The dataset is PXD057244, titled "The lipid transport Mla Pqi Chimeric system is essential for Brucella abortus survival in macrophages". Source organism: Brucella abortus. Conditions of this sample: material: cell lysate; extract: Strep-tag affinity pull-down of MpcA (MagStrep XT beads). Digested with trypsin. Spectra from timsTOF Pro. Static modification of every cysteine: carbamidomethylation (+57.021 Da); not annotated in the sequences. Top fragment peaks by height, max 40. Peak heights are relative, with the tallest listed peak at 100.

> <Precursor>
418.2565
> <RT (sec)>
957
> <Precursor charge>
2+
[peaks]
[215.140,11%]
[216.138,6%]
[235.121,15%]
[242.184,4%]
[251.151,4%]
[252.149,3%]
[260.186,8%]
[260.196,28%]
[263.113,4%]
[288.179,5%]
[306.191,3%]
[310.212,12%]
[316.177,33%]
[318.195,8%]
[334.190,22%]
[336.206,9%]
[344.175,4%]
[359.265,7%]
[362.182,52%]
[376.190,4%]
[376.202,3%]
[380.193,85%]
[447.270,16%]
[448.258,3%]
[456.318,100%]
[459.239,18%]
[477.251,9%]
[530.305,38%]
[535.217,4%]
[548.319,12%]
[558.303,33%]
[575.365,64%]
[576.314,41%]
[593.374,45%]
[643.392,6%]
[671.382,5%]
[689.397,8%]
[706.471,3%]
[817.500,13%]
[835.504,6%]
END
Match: ELHPVLK
Posterior probability: 0.99
Molecular formula: C39H66N10O10
Precursor mass error: +2.5 ppm
Intensity explained: 71%
Backbone bonds with an ion: 6 of 6
Protein match: Filaggrin-2 (FLG2, Q5D862)
Organism: Homo sapiens
Order taken from the database: none
Fragment ions:
  260.20 y2
  359.27 y3
  456.32 y4
  593.37 y5
  706.47 y6
  380.19 b3
  477.25 b4
  576.31 b5
  689.40 b6
  242.18 y2-H2O
  362.18 b3-H2O
  459.24 b4-H2O
  558.30 b5-H2O
  671.38 b6-H2O
  215.14 a2
  548.32 a5
  835.50 precursor
  235.12 int HP
  251.15 int LH
  310.21 int PVL
  334.19 int HPV
  447.27 int LHPV